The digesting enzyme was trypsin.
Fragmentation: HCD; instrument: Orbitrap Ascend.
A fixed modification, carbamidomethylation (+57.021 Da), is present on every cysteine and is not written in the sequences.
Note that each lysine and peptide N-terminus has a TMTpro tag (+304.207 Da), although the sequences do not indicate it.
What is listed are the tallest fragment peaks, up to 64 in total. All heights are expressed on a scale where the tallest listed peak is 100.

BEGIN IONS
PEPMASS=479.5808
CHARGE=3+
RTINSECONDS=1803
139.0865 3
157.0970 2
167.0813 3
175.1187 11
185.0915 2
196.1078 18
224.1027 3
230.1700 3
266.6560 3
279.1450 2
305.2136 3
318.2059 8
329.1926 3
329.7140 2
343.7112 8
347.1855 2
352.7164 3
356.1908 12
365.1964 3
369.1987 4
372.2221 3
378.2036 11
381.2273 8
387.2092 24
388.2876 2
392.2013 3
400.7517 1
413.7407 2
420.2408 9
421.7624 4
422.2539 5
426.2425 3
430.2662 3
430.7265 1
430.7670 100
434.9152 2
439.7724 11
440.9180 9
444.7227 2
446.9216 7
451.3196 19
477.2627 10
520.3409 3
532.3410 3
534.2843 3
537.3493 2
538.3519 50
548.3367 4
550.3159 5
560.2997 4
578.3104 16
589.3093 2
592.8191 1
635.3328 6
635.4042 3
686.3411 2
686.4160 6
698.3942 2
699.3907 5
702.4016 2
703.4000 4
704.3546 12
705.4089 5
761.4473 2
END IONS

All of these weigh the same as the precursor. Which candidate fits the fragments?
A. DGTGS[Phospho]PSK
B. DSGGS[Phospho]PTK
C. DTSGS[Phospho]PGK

DGTGS[Phospho]PSK (A). Count of matched b and y ions: 8 for A, 2 for B and 2 for C.

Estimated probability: 0.99
Fragment annotation:
538.3519 y2
451.3196 y1
578.3104 b3
704.3546 b5-H3PO4
477.2627 b2
420.2408 b1
381.2273 y5-H3PO4++
318.2059 y3++
446.9216 precursor-H3PO4+++
635.3328 b4
550.3159 a3
560.2997 b3-H2O
635.4042 y3
520.3409 y2-H2O
352.7164 y4-H3PO4++
305.2136 cleaved tag
761.4473 y5-H3PO4